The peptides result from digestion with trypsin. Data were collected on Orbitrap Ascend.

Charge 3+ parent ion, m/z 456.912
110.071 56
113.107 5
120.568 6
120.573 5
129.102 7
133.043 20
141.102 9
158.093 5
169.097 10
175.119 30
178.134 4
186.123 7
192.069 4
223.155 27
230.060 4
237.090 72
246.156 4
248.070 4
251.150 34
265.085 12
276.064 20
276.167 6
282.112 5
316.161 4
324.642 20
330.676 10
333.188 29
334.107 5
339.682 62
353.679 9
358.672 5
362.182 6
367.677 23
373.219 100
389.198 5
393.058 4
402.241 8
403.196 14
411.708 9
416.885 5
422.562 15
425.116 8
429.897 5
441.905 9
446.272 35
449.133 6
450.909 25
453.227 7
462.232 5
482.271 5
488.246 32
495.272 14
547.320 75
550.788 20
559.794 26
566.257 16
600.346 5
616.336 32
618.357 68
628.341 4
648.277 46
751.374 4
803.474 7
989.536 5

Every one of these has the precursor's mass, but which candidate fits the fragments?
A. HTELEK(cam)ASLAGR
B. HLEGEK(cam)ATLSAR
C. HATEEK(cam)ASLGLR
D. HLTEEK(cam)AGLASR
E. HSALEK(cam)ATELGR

B fits best. Matched b and y ion counts: 2 for A, 17 for B, 2 for C, 7 for D and 2 for E.

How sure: 0.90
Identified fragments:
- H immonium, 110.071
- y1-NH3, 158.093
- y1, 175.119
- a2, 223.155
- y2, 246.156
- b2, 251.150
- y3-NH3, 316.161
- y3, 333.188
- b3-H2O, 362.182
- b6-NH3++, 367.677
- y7++, 402.241
- b7-NH3++, 403.196
- b7++, 411.708
- y4, 446.272
- precursor-H2O+++, 450.909
- b8-H2O++, 453.227
- b8++, 462.232
- y9++, 495.272
- y5, 547.320
- y10-H2O++, 550.788
- y10++, 559.794
- b5, 566.257
- y6-H2O, 600.346
- y11++, 616.336
- y6, 618.357
- b6, 751.374
- y7, 803.474
- y9, 989.536